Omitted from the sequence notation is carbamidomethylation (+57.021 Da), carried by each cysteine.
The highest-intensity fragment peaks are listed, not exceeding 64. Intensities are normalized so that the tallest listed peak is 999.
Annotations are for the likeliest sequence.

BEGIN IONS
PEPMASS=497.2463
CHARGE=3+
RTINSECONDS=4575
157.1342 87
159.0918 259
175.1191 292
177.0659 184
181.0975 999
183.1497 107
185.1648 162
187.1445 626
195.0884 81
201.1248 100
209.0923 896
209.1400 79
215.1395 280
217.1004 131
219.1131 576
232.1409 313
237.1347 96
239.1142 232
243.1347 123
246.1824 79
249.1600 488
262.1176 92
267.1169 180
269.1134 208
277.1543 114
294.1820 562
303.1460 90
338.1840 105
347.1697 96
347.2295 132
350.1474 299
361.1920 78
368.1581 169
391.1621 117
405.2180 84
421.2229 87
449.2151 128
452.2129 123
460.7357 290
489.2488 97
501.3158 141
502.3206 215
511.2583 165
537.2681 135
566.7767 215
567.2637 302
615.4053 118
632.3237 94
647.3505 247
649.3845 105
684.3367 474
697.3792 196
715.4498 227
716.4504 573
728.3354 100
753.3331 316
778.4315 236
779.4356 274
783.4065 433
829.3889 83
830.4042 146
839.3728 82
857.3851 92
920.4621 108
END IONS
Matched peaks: b(2)-H2O at 209.09, y(2)-NH3 at 277.15, y(2) at 294.18, int(THV) at 338.18, int(ETH-H2O) at 350.15, int(ETH) at 368.16, int(FNE) at 391.16, y(3)-H2O at 405.22, y(7)^2 at 460.74, y(8)^2 at 511.26, y(4) at 537.27, y(9)-H2O^2 at 566.78, y(9)-NH3^2 at 567.26, y(10)^2 at 632.32, y(5) at 684.34, y(6) at 783.41, y(7) at 920.46
Possible peptides: {"EPIETHVFNEFK": "90%"}
Modifications: none | Error: -5.2 ppm | Explained intensity: 32% | Species: Bombyx mori | Measured neutral mass: 1488.717 Da | Order taken from the database: E1-P2, I3-E4, N9-E10, F11-K12

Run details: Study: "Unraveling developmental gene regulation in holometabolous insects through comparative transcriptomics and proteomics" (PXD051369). Organism of origin: Bombyx mori. Proteolysis was carried out with trypsin. The instrument in this experiment was Orbitrap Exploris 480; ions were fragmented by HCD.